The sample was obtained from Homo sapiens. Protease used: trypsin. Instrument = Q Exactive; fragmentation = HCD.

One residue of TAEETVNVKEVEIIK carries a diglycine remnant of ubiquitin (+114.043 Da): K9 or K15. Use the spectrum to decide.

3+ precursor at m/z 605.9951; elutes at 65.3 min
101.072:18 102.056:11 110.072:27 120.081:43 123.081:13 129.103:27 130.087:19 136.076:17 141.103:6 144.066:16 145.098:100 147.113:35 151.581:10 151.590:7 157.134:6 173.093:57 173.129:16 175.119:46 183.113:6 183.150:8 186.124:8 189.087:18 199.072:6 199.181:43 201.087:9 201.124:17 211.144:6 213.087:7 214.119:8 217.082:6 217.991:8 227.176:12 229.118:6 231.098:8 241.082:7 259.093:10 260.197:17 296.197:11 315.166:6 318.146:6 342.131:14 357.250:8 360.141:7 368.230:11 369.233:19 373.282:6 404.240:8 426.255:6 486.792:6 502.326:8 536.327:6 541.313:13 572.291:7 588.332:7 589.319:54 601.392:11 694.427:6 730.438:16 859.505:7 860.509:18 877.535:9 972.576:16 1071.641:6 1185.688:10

TAEETVNVK[GG]EVEIIK, with K9 as the site. y1 at 147.113, y2 at 260.197 and y6 at 730.438 can be matched with the modification on K9, but not with it on K15.

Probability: 99%
Assigned peaks: a2 at 145.10; b2 at 173.09; y1 at 147.11; y1-H2O at 129.10; y1-NH3 at 130.09; y2 at 260.20; y6 at 730.44; y7 at 972.58; EET-H2O internal at 342.13; y5 at 601.39; imm E at 102.06; y9 at 1185.69; y4 at 502.33; EET internal at 360.14; y7^2+ at 486.79; y3 at 373.28; y8 at 1071.64; y8^2+ at 536.33; TVN internal at 315.17